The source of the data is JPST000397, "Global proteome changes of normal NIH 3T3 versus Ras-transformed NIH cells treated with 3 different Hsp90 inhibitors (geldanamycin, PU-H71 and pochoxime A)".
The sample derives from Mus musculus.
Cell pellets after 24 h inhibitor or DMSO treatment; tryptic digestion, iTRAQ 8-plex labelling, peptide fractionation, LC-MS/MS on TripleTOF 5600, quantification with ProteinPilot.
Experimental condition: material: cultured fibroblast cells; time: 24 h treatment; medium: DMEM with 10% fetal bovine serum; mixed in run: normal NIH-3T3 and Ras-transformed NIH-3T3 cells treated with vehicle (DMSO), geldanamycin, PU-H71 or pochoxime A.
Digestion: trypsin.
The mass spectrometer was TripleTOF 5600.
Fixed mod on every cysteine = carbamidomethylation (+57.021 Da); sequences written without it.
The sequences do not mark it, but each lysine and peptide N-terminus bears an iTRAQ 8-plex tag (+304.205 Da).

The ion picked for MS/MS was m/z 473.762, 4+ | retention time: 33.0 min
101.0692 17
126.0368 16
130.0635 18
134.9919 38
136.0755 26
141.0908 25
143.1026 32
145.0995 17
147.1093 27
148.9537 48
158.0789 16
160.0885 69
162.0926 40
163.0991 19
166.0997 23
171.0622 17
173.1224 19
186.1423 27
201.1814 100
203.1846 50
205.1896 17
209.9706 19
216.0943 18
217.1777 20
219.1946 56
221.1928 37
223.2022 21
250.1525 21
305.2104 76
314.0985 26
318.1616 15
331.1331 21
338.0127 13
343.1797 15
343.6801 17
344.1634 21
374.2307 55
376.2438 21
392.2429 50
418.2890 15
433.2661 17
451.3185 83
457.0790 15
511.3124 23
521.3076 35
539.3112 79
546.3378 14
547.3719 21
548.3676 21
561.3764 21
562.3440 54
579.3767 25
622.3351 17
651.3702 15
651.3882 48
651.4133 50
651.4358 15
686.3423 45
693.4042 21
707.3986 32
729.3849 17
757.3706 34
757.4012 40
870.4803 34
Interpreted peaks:
  451.3185 y1 +K
  579.3767 y2 +Q
  392.2429 b1 +S
  539.3112 b2 +F
  686.3423 b3 +M(+15.99)
  757.3706 b4 +A
  870.4803 b5 +L
  562.3440 y2-NH3
  521.3076 b2-H2O
  511.3124 a2
  729.3849 a4
  101.0692 Q immonium
  305.2104 tag ion
Potential peptides:
- SFM(+15.99)ALSQDIQK, probability 99%
Modifications: oxidation on M3 | Formula: C69[13C]14H138N20[15N]2O25S | Calculated monoisotopic mass: 1891.0335 Da | Intensity explained: 29% | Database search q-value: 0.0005 | Protein: Caprin-1 (Caprin1, Q60865) | Protein positions: 113-123 | Precursor neutral mass: 1891.019 Da | Order not fixed by the main ion series: S6-I9